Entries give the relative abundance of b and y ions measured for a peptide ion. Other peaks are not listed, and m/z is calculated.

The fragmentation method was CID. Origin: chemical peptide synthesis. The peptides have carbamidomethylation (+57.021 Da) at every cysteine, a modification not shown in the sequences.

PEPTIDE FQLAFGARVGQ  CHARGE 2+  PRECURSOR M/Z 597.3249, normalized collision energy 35
204.098 : 60 (y2)
276.134 : 649 (b2)
303.166 : 110 (y3)
367.701 : 20 (y7(2+))
389.218 : 350 (b3)
446.245 : 10 (b8(2+))
459.267 : 300 (y4)
460.255 : 380 (b4)
495.780 : 20 (b9(2+))
523.791 : 90 (y10(2+))
530.305 : 160 (y5)
587.326 : 639 (y6)
607.324 : 140 (b5)
664.345 : 70 (b6)
734.394 : 999 (y7)
735.382 : 440 (b7)
805.432 : 779 (y8)
891.484 : 330 (b8)
918.516 : 979 (y9)
990.552 : 240 (b9)
1046.574 : 20 (y10)
1047.573 : 170 (b10)

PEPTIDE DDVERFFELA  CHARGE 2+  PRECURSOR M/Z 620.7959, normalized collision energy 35
203.139 : 40 (y2)
332.182 : 30 (y3)
459.172 : 10 (b4)
479.250 : 20 (y4)
505.769 : 30 (y8(2+))
519.730 : 120 (b8(2+))
576.272 : 999 (b9(2+))
762.342 : 40 (b6)
782.420 : 20 (y6)
909.410 : 100 (b7)
911.462 : 30 (y7)
1038.453 : 270 (b8)

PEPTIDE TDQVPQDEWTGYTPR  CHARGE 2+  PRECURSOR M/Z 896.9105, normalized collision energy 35
272.172 : 20 (y2)
345.140 : 120 (b3)
373.219 : 130 (y3)
444.209 : 220 (b4)
536.283 : 20 (y4)
593.304 : 80 (y5)
669.320 : 10 (b6)
675.310 : 210 (y11(2+))
694.352 : 90 (y6)
724.844 : 30 (y12(2+))
784.347 : 40 (b7)
788.873 : 60 (y13(2+))
880.431 : 120 (y7)
913.390 : 30 (b8)
1009.474 : 40 (y8)
1099.469 : 40 (b9)
1124.501 : 30 (y9)
1200.517 : 40 (b10)
1252.559 : 10 (y10)
1257.538 : 10 (b11)
1349.612 : 999 (y11)
1420.602 : 130 (b12)
1448.680 : 30 (y12)
1521.649 : 60 (b13)

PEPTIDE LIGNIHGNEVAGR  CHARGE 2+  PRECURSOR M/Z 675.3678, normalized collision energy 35
227.175 : 30 (b2)
232.140 : 20 (y2)
303.178 : 50 (y3)
353.206 : 60 (b7(2+))
398.240 : 110 (b4)
402.246 : 90 (y4)
420.210 : 140 (y8(2+))
476.752 : 40 (y9(2+))
511.324 : 100 (b5)
531.289 : 30 (y5)
533.773 : 80 (y10(2+))
562.284 : 839 (y11(2+))
618.826 : 180 (y12(2+))
645.331 : 80 (y6)
648.383 : 280 (b6)
702.353 : 719 (y7)
705.404 : 30 (b7)
819.447 : 30 (b8)
839.412 : 999 (y8)
948.490 : 80 (b9)
952.496 : 150 (y9)
1047.558 : 60 (b10)
1066.539 : 20 (y10)
1118.595 : 60 (b11)
1123.560 : 150 (y11)
1175.617 : 20 (b12)

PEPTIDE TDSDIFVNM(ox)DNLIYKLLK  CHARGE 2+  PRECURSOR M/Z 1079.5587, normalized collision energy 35
373.281 : 91 (y3)
419.141 : 91 (b4)
501.376 : 136 (y4)
532.225 : 91 (b5)
664.439 : 227 (y5)
679.293 : 91 (b6)
690.881 : 91 (y11(2+))
740.416 : 91 (y12(2+))
777.523 : 136 (y6)
778.362 : 227 (b7)
813.950 : 500 (y13(2+))
870.492 : 636 (y14(2+))
890.607 : 45 (y7)
892.405 : 45 (b8)
928.005 : 91 (y15(2+))
949.964 : 91 (b16(2+))
971.521 : 999 (y16(2+))
1004.650 : 545 (y8)
1006.506 : 136 (b17(2+))
1039.440 : 227 (b9)
1119.677 : 182 (y9)
1154.467 : 136 (b10)
1266.713 : 182 (y10)
1380.755 : 908 (y11)
1381.594 : 590 (b12)
1479.824 : 409 (y12)
1494.678 : 91 (b13)
1626.892 : 318 (y13)
1657.741 : 45 (b14)
1898.920 : 91 (b16)

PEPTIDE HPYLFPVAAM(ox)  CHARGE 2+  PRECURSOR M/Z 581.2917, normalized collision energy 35
166.053 : 140 (y1)
235.119 : 60 (b2)
237.090 : 340 (y2)
308.127 : 390 (y3)
378.197 : 20 (b6(2+))
398.182 : 20 (b3)
407.196 : 20 (y4)
427.732 : 10 (b7(2+))
463.250 : 120 (b8(2+))
498.769 : 390 (b9(2+))
504.249 : 579 (y5)
511.266 : 130 (b4)
651.317 : 100 (y6)
658.335 : 480 (b5)
755.388 : 20 (b6)
764.401 : 10 (y7)
854.456 : 659 (b7)
925.493 : 619 (b8)
927.464 : 140 (y8)
996.530 : 999 (b9)

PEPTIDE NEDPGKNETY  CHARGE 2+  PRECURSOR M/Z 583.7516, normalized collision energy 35
182.081 : 110 (y1)
244.093 : 440 (b2)
283.129 : 180 (y2)
359.120 : 460 (b3)
404.695 : 50 (y7(2+))
442.691 : 40 (b8(2+))
456.173 : 30 (b4)
462.209 : 50 (y8(2+))
493.215 : 569 (b9(2+))
513.194 : 20 (b5)
526.214 : 80 (y4)
641.289 : 60 (b6)
654.309 : 10 (y5)
711.331 : 30 (y6)
755.332 : 20 (b7)
808.384 : 999 (y7)
884.374 : 200 (b8)
923.411 : 420 (y8)
985.422 : 290 (b9)

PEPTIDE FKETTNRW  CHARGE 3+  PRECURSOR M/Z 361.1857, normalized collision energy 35
203.110 : 10 (b3(2+))
205.097 : 80 (y1)
238.124 : 50 (y3(2+))
253.634 : 40 (b4(2+))
276.171 : 50 (b2)
288.648 : 90 (y4(2+))
304.158 : 330 (b5(2+))
339.172 : 40 (y5(2+))
403.693 : 10 (y6(2+))
405.213 : 20 (b3)
439.230 : 250 (b7(2+))
467.741 : 519 (y7(2+))
475.241 : 999 (y3)
506.261 : 80 (b4)
576.289 : 70 (y4)
607.309 : 20 (b5)

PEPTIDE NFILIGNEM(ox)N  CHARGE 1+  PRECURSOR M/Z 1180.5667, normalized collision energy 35
375.203 : 204 (b3)
409.139 : 55 (y3)
488.287 : 351 (b4)
523.182 : 148 (y4)
580.203 : 925 (y5)
601.371 : 351 (b5)
658.392 : 111 (b6)
693.287 : 833 (y6)
772.435 : 222 (b7)
806.371 : 999 (y7)
901.478 : 259 (b8)
919.455 : 407 (y8)
1048.513 : 111 (b9)
1066.524 : 55 (y9)